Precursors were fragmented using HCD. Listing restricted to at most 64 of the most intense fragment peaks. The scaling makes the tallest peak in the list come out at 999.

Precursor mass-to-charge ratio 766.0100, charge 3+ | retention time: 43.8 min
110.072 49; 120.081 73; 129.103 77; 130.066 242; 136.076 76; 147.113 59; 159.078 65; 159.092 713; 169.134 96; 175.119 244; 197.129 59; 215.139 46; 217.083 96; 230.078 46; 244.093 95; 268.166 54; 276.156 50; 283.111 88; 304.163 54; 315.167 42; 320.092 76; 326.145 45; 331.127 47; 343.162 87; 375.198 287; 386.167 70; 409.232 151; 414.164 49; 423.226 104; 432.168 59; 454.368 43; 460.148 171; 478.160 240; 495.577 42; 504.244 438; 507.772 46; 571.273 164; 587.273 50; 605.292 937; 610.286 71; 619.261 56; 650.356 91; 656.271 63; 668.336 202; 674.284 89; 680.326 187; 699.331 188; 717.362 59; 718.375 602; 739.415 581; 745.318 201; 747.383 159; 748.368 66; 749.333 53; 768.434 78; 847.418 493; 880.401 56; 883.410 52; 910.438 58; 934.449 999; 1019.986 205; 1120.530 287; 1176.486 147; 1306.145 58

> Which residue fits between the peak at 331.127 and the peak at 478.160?
The gap amounts to 147.033; the matching residue is methionine (M) with oxidation at residue mass 147.035.

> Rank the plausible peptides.
1. SADGM[+15.9949]PVASTDQWSELTEAER (99%)

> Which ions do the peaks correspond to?
mz,ion
934.449,y8
605.292,y5
159.092,imm(W)
718.375,y6
847.418,y7
504.244,y4
375.198,y3
1120.530,y9
175.119,y1
478.160,b5
745.318,b8
460.148,b5-H2O
571.273,internal PVASTD
1176.486,b12
169.134,internal PV-CO
217.083,internal TD
244.093,internal DQ
674.284,b7
320.092,internal DGM[+15.9949]
610.286,b7-CH4SO
159.078,b2
656.271,b7-H2O
197.129,internal PV
268.166,internal PVA
304.163,y2
587.273,y5-H2O
414.164,b5-CH4SO
331.127,b4
215.139,internal LT